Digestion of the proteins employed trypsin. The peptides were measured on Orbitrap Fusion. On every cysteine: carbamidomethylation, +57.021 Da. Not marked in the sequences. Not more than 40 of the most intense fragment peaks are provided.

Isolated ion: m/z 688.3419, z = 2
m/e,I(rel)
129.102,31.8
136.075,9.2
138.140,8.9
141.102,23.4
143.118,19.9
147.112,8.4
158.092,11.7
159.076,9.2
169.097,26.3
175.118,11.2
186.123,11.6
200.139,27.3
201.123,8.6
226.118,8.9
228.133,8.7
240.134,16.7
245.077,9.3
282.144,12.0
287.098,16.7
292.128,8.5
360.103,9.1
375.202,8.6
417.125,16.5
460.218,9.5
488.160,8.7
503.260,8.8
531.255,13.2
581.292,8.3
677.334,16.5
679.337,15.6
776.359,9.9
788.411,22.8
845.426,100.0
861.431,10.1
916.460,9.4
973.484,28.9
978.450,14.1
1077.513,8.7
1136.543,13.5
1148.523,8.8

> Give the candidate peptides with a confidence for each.
APAYGAPAPAYGGGR
Match confidence: near certain

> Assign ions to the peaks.
- 175.12: y1
- 677.33: y7
- 845.43: y9
- 916.46: y10
- 973.48: y11
- 1136.54: y12
- 169.10: b2
- 240.13: b3
- 460.22: b5
- 531.26: b6
- 158.09: y1-NH3
- 141.10: a2
- 503.26: a6
- 679.34: precursor-H2O++
- 226.12: internal GAP
- 292.13: internal AYG
- 136.08: immonium Y